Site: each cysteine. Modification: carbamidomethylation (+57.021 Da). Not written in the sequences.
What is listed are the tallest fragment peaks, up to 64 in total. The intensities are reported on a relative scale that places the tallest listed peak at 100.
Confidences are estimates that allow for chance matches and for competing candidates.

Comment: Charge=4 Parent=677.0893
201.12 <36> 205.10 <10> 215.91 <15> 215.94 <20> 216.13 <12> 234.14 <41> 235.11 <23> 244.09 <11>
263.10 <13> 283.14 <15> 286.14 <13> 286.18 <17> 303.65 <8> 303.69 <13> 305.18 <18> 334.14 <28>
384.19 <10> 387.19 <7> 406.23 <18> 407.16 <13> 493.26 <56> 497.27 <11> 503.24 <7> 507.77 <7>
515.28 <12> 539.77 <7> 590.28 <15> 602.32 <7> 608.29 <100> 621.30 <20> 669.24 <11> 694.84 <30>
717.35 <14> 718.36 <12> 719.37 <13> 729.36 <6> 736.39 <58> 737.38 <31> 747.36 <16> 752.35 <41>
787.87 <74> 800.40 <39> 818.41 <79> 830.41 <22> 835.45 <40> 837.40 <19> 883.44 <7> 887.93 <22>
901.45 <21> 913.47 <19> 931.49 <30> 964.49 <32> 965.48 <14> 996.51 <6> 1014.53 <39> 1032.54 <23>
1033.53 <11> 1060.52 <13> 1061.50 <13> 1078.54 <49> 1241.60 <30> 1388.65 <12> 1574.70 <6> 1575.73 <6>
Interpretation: IATMKGDTITVADFYNEVKNSTASK with an M+1 precursor - fairly confident, 90%
Formula: C117H190N30O41S; Theoretical neutral mass: 2703.3425 Da; Explained intensity: 35%; Bond coverage: 8 of 24
Fragment ions:
234.14 y2
305.18 y3
406.23 y4
493.26 y5
286.18 b3
818.41 b8
931.49 b9
1032.54 b10
216.13 y2-18
590.28 y6-17
718.36 y7-17
1060.52 y10-17
800.40 b8-18
913.47 b9-18
1014.53 b10-18
507.77 b10-18^2+
286.14 int(VAD)
334.14 int(ADF)
387.19 int(GDTI)
407.16 int(YNE)
719.37 y7-17 13C

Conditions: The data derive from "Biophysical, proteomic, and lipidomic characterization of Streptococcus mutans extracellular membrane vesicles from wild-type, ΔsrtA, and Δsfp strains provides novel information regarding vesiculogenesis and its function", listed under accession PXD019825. Taxon: Streptococcus mutans serotype C. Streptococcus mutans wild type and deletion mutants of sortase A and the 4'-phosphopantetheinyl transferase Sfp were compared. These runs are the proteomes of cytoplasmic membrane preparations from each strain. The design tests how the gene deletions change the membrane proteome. Recorded for this sample: material: cytoplasmic membrane; medium: Terleckyj defined medium; genotype: wild type. Protein cleavage by trypsin. Instrument: Q Exactive HF.